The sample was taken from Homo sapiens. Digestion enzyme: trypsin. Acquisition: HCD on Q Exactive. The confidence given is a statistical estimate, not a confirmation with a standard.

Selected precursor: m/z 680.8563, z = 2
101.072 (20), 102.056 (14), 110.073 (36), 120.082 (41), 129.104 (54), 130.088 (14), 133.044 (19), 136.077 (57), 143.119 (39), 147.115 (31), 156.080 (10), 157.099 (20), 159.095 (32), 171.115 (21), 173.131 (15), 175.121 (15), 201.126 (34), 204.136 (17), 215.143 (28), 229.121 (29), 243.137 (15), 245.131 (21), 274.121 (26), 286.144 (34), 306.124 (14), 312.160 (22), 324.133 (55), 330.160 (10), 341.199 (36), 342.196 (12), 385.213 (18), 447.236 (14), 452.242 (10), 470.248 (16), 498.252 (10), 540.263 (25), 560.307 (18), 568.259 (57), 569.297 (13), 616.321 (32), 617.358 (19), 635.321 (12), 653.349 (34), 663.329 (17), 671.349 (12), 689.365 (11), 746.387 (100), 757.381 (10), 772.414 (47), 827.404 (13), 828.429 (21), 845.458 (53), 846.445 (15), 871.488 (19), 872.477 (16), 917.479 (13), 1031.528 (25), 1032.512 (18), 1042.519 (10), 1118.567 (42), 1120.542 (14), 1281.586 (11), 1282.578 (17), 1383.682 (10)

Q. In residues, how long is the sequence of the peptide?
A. A total of 12 residues.

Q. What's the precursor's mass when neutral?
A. 1359.698 Da. Working: subtract the proton mass 1.00728 from the m/z, then multiply by 2.

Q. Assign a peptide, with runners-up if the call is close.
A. ELSWVGELTNGR (99%)

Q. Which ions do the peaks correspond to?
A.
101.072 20 unassigned
102.056 14 a1
110.073 36 unassigned
120.082 41 unassigned
129.104 54 unassigned
130.088 14 unassigned
133.044 19 unassigned
136.077 57 unassigned
143.119 39 unassigned
147.115 31 unassigned
156.080 10 unassigned
157.099 20 unassigned
159.095 32 imm(W)
171.115 21 unassigned
173.131 15 unassigned
175.121 15 y1
201.126 34 unassigned
204.136 17 unassigned
215.143 28 a2
229.121 29 unassigned
243.137 15 b2
245.131 21 unassigned
274.121 26 unassigned
286.144 34 int VGE
306.124 14 unassigned
312.160 22 b3-18
324.133 55 unassigned
330.160 10 unassigned
341.199 36 unassigned
342.196 12 unassigned
385.213 18 unassigned
447.236 14 y4
452.242 10 unassigned
470.248 16 unassigned
498.252 10 unassigned
540.263 25 unassigned
560.307 18 unassigned
568.259 57 unassigned
569.297 13 unassigned
616.321 32 y11^2+
617.358 19 unassigned
635.321 12 unassigned
653.349 34 unassigned
663.329 17 unassigned
671.349 12 y6-18
689.365 11 y6
746.387 100 y7
757.381 10 unassigned
772.414 47 unassigned
827.404 13 unassigned
828.429 21 y8-17
845.458 53 y8
846.445 15 unassigned
871.488 19 unassigned
872.477 16 unassigned
917.479 13 unassigned
1031.528 25 y9
1032.512 18 unassigned
1042.519 10 unassigned
1118.567 42 y10
1120.542 14 unassigned
1281.586 11 unassigned
1282.578 17 unassigned
1383.682 10 unassigned

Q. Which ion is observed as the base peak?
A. The peak at m/z 746.387 is assigned to y7, which represents the last 7 residues (GELTNGR), charge 1+.

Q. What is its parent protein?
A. Proteasome subunit alpha type-3 (PSMA3, P25788), residues 213 to 224.

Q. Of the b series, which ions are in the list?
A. b2.